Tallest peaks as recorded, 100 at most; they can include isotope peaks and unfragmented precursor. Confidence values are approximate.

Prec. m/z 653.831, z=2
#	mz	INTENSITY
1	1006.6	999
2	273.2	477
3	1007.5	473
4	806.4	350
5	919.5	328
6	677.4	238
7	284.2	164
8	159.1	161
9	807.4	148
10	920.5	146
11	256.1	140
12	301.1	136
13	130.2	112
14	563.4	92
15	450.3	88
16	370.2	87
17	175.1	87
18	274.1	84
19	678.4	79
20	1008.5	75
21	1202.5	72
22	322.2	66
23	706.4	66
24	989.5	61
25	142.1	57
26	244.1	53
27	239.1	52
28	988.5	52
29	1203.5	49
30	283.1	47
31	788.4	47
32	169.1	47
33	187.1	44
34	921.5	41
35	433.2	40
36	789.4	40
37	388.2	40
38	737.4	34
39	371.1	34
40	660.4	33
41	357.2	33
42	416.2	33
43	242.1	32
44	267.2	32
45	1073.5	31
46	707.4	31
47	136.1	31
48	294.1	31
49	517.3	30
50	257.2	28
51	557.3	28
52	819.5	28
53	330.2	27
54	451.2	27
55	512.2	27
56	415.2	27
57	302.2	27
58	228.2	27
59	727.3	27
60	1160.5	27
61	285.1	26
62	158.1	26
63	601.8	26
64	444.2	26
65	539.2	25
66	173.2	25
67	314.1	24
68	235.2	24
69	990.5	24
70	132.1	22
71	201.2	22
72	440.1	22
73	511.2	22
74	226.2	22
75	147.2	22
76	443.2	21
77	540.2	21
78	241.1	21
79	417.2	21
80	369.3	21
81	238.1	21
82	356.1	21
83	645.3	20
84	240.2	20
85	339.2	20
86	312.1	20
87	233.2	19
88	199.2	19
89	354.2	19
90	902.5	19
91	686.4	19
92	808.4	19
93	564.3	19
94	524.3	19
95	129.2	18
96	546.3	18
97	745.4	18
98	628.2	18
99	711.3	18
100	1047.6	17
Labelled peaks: 175.1 y1 | 322.2 y2 | 450.3 y3 | 563.4 y4 | 677.4 y5 | 806.4 y6 | 919.5 y7 | 1006.6 y8 | 301.1 b2 | 388.2 b3 | 158.1 y1-NH3 | 433.2 y3-NH3 | 660.4 y5-NH3 | 788.4 y6-H2O | 988.5 y8-H2O | 283.1 b2-H2O | 284.2 b2-NH3 | 370.2 b3-H2O | 727.3 b6-NH3 | 273.2 a2 | 159.1 W immonium | 451.2 y3 isotope | 564.3 y4 isotope | 678.4 y5 isotope | 807.4 y6 isotope | 920.5 y7 isotope | 1007.5 y8 isotope
Peptide call: NWSLENLQFR
Probability: 99%
Explained intensity: 65%
Bond coverage: 8 of 9
Protein: Glycosyl transferase, family 2 (Tery_3434, Q10YZ7)
Neutral mass: 1305.647 Da
Order taken from the database: N1-W2

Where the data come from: The analysed material came from Trichodesmium erythraeum IMS101. The peptides result from digestion with trypsin. MS used: Orbitrap Fusion. Fragment m/z values are accurate only to about 0.5.